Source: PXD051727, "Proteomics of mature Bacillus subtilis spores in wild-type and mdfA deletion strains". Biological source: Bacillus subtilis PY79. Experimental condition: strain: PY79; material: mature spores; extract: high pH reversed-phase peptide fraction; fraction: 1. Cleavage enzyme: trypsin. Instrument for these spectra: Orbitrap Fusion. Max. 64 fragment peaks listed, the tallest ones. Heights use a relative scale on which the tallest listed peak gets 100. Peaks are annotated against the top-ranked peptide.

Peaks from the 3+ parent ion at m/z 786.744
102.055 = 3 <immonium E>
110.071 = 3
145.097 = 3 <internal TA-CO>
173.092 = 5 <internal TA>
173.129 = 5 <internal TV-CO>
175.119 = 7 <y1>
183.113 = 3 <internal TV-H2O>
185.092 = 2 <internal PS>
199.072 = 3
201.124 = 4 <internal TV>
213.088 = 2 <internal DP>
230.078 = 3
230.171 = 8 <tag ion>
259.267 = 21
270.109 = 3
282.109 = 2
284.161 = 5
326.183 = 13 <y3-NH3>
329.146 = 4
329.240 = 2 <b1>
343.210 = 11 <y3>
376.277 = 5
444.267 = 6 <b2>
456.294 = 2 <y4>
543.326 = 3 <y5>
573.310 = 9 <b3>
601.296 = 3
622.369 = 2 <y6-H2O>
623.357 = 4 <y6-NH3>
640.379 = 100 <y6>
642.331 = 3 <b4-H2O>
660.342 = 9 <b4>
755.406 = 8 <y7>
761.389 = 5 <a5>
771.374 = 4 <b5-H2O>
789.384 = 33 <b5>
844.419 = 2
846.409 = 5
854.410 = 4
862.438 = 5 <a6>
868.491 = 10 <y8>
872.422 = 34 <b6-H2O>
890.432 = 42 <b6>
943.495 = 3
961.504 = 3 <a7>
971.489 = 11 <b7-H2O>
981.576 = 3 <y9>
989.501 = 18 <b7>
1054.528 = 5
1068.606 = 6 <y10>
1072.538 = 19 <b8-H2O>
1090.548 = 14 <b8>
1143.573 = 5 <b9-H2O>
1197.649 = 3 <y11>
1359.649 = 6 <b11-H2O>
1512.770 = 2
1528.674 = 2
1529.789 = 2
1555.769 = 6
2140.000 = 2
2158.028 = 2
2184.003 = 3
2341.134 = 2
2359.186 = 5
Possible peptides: {"[TMT6plex]-VDESETVTAESILDPSLPAR": "uncertain", "[TMT6plex]-VDESETVTAESLLDPSLPAR": "uncertain"}
The I/L forms fit the peaks equally well.
Neutral mass: 2357.210 Da